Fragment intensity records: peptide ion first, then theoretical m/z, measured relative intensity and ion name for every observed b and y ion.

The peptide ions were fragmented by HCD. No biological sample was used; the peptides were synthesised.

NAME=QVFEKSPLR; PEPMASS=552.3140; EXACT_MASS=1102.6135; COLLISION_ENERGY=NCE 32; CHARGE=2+
m/z | rel_int | ion
175.1190 | 17 | y1
228.1343 | 15 | b2
300.6950 | 3 | y5²⁺
365.2163 | 2 | y6²⁺
375.2027 | 3 | b3
385.2558 | 19 | y3
438.7505 | 24 | y7²⁺
472.2878 | 49 | y4
488.2847 | 5 | y8²⁺
504.2453 | 2 | b4
600.3828 | 48 | y5
729.4254 | 33 | y6
876.4938 | 100 | y7
975.5622 | 5 | y8

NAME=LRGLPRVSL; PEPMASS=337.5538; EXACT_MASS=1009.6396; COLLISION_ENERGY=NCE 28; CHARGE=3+
m/z | rel_int | ion
132.1019 | 21 | y1
164.1106 | 2 | b3²⁺
219.1339 | 10 | y2
269.1790 | 1 | b5²⁺
270.1924 | 8 | b2
286.1818 | 10 | y5²⁺
327.2139 | 25 | b3
347.2296 | 88 | b6²⁺
396.7638 | 15 | b7²⁺
440.2798 | 100 | b8²⁺
449.2851 | 3 | y8²⁺
474.3035 | 11 | y4
571.3562 | 69 | y5
792.5203 | 1 | b7

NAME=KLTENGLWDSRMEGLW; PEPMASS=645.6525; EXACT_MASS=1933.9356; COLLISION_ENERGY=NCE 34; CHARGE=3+
m/z | rel_int | ion
205.0972 | 100 | y1
242.1863 | 8 | b2
318.1812 | 8 | y2
343.2340 | 3 | b3
472.2766 | 5 | b4
643.3409 | 13 | b6
650.8359 | 8 | b11²⁺
716.3561 | 5 | b12²⁺
756.4250 | 16 | b7
780.8774 | 11 | b13²⁺
791.3868 | 5 | y6
809.3881 | 42 | b14²⁺
865.9302 | 18 | b15²⁺
878.4189 | 16 | y7
993.4459 | 21 | y8
1057.5312 | 8 | b9
1179.5251 | 13 | y9

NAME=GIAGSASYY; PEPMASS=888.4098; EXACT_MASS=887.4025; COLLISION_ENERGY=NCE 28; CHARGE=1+
m/z | rel_int | ion
171.1128 | 21 | b2
182.0812 | 17 | y1
242.1499 | 35 | b3
299.1714 | 37 | b4
345.1445 | 100 | y2
386.2034 | 54 | b5
432.1765 | 31 | y3
457.2405 | 59 | b6
503.2137 | 19 | y4
544.2725 | 68 | b7
590.2457 | 8 | y5
647.2672 | 17 | y6
707.3359 | 33 | b8
718.3043 | 46 | y7

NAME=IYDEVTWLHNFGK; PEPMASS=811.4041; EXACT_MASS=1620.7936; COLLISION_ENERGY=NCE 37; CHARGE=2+
m/z | rel_int | ion
147.1128 | 15 | y1
204.1343 | 34 | y2
277.1547 | 29 | b2
351.2027 | 24 | y3
392.1816 | 56 | b3
465.2456 | 61 | y4
521.2242 | 14 | b4
602.3045 | 100 | y5
715.3886 | 51 | y6
901.4679 | 22 | y7
1002.5156 | 51 | y8
1101.5840 | 17 | y9
1230.6266 | 9 | y10
1345.6536 | 19 | y11
1508.7168 | 3 | y12

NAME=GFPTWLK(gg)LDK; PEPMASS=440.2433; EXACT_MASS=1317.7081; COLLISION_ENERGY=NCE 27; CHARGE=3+
m/z | rel_int | ion
147.1128 | 9 | y1
205.0972 | 18 | b2
262.1397 | 8 | y2
375.2238 | 13 | y3
509.2900 | 3 | y7²⁺
529.2951 | 9 | b8²⁺
557.8164 | 100 | y8²⁺
617.3617 | 16 | y4
730.4457 | 17 | y5
916.5251 | 40 | y6
1017.5728 | 28 | y7

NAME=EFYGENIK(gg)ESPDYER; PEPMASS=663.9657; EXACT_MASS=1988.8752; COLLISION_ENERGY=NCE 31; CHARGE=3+
m/z | rel_int | ion
175.1190 | 15 | y1
277.1183 | 21 | b2
304.1616 | 6 | y2
340.1559 | 37 | y5²⁺
383.6719 | 7 | y6²⁺
440.1816 | 1 | b3
467.2249 | 29 | y3
497.2031 | 2 | b4
569.2622 | 26 | y8²⁺
582.2518 | 19 | y4
625.8042 | 12 | y9²⁺
679.3046 | 100 | y5
682.8257 | 9 | y10²⁺
740.2886 | 2 | b6
747.3470 | 5 | y11²⁺
766.3366 | 74 | y6
775.8577 | 17 | y12²⁺
853.3727 | 3 | b7
857.3893 | 20 | y13²⁺
895.3792 | 70 | y7
1137.5171 | 32 | y8
1250.6012 | 3 | y9
1364.6440 | 2 | y10

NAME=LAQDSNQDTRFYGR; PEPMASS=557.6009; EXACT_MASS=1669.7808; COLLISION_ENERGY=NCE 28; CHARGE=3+
m/z | rel_int | ion
185.1284 | 24 | b2
313.1870 | 4 | b3
349.6903 | 1 | y5²⁺
395.2037 | 1 | y3
400.2141 | 27 | y6²⁺
428.2140 | 2 | b4
457.7276 | 6 | y7²⁺
521.7569 | 6 | y8²⁺
542.2722 | 2 | y4
578.7783 | 8 | y9²⁺
622.2944 | 36 | y10²⁺
679.8078 | 76 | y11²⁺
743.8371 | 100 | y12²⁺
779.3557 | 57 | y13²⁺
799.4210 | 2 | y6

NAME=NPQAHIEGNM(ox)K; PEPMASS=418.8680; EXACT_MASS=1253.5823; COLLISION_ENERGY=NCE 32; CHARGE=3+
m/z | rel_int | ion
147.1128 | 41 | y1
212.1030 | 10 | b2
294.1482 | 30 | y2
340.1616 | 16 | b3
354.1733 | 14 | y6²⁺
408.1911 | 24 | y3
422.7027 | 39 | y7²⁺
424.2065 | 12 | b8²⁺
458.2213 | 45 | y8²⁺
465.2126 | 100 | y4
522.2505 | 8 | y9²⁺
570.7770 | 17 | y10²⁺
594.2552 | 92 | y5
707.3392 | 42 | y6
844.3982 | 15 | y7

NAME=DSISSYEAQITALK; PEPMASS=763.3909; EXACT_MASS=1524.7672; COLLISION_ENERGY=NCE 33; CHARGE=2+
m/z | rel_int | ion
147.1128 | 22 | y1
203.0663 | 39 | b2
260.1969 | 18 | y2
316.1503 | 25 | b3
331.2340 | 27 | y3
403.1823 | 20 | b4
432.2816 | 62 | y4
490.2144 | 2 | b5
518.7873 | 3 | y9²⁺
545.3657 | 29 | y5
653.2777 | 1 | b6
673.4243 | 21 | y6
744.4614 | 57 | y7
782.3203 | 2 | b7
853.3574 | 2 | b8
873.5040 | 61 | y8
981.4160 | 2 | b9
1036.5674 | 52 | y9
1123.5994 | 58 | y10
1210.6313 | 100 | y11
1323.7155 | 3 | y12

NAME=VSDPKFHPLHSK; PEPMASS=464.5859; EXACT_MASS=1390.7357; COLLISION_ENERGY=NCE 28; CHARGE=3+
m/z | rel_int | ion
147.1128 | 6 | y1
187.1077 | 9 | b2
234.1448 | 19 | y2
291.1739 | 13 | y5²⁺
302.1347 | 3 | b3
371.2037 | 10 | y3
433.2376 | 2 | y7²⁺
484.2878 | 4 | y4
497.2851 | 7 | y8²⁺
511.2769 | 3 | b9²⁺
545.8115 | 100 | y9²⁺
581.3406 | 27 | y5
603.3250 | 6 | y10²⁺
646.8409 | 33 | y11²⁺
718.3995 | 8 | y6
811.4097 | 3 | b7
865.4679 | 13 | y7
993.5629 | 2 | y8

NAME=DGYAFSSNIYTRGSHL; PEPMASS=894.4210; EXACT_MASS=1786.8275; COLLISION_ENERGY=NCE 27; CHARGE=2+
m/z | rel_int | ion
173.0557 | 2 | b2
269.1608 | 39 | y2
336.1190 | 100 | b3
356.1928 | 6 | y3
407.1561 | 77 | b4
413.2143 | 11 | y4
554.2245 | 15 | b5
569.3154 | 13 | y5
574.2964 | 4 | y10²⁺
617.8124 | 16 | y11²⁺
641.2566 | 7 | b6
670.3631 | 29 | y6
691.3466 | 38 | y12²⁺
726.8651 | 38 | y13²⁺
728.2886 | 4 | b7
808.3968 | 10 | y14²⁺
828.8737 | 34 | b15²⁺
833.4265 | 73 | y7
836.9075 | 34 | y15²⁺
842.3315 | 3 | b8
946.5105 | 22 | y8
955.4156 | 11 | b9
1060.5535 | 28 | y9
1147.5854 | 39 | y10
1234.6174 | 65 | y11
1381.6859 | 22 | y12
1452.7230 | 5 | y13
1519.6812 | 4 | b14

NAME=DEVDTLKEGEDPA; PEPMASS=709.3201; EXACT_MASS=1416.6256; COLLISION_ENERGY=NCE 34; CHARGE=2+
m/z | rel_int | ion
187.1077 | 100 | y2
245.0768 | 73 | b2
302.1347 | 11 | y3
344.1452 | 10 | b3
459.1722 | 4 | b4
560.2198 | 12 | b5
617.2413 | 2 | y6
673.3039 | 4 | b6
745.3363 | 13 | y7
858.4203 | 7 | y8
930.4415 | 4 | b8
959.4680 | 5 | y9
987.4630 | 9 | b9
1074.4950 | 10 | y10
1116.5055 | 2 | b10
1173.5634 | 2 | y11
1231.5325 | 8 | b11

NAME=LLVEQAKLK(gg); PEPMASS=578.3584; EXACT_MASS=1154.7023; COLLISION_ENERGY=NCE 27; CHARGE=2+
m/z | rel_int | ion
227.1754 | 74 | b2
261.1557 | 18 | y1
326.2438 | 14 | b3
374.2398 | 12 | y2
455.2864 | 7 | b4
502.3347 | 15 | y3
521.8164 | 8 | y8²⁺
573.3719 | 28 | y4
701.4304 | 34 | y5
830.4730 | 64 | y6
895.5612 | 8 | b8
929.5414 | 100 | y7